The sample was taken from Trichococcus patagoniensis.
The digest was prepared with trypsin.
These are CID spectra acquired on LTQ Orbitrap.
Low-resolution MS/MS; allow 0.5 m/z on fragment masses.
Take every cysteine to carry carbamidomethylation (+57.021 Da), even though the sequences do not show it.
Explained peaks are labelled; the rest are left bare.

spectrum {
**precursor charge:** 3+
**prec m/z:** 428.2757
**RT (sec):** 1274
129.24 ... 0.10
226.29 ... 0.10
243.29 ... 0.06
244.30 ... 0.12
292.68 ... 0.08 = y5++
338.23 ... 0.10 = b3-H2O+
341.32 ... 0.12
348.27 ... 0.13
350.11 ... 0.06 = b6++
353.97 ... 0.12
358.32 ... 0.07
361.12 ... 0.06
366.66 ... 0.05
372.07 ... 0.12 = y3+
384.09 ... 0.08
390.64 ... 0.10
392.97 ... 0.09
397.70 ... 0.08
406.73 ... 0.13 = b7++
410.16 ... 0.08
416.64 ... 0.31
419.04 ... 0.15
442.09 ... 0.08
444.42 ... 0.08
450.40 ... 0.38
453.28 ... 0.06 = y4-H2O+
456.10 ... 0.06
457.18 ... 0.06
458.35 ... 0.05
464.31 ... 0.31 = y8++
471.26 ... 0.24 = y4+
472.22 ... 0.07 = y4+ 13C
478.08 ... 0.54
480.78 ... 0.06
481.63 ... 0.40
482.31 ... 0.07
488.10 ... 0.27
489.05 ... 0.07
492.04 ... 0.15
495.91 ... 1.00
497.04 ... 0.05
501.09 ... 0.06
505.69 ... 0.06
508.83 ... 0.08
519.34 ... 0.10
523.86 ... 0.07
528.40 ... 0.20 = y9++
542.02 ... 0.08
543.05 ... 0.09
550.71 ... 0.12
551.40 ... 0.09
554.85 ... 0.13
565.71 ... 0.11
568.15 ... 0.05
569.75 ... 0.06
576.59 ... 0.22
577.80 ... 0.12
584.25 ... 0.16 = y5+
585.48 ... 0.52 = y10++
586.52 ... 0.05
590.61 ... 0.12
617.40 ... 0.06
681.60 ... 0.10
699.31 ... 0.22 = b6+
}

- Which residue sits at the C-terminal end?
  It is lysine (K).

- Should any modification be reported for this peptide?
  No modifications to list.

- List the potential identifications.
  LNKLTELVKPK 99%

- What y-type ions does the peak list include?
  y3, y4, y5, y8, y9 and y10.

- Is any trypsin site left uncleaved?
  1 left uncut: after K3.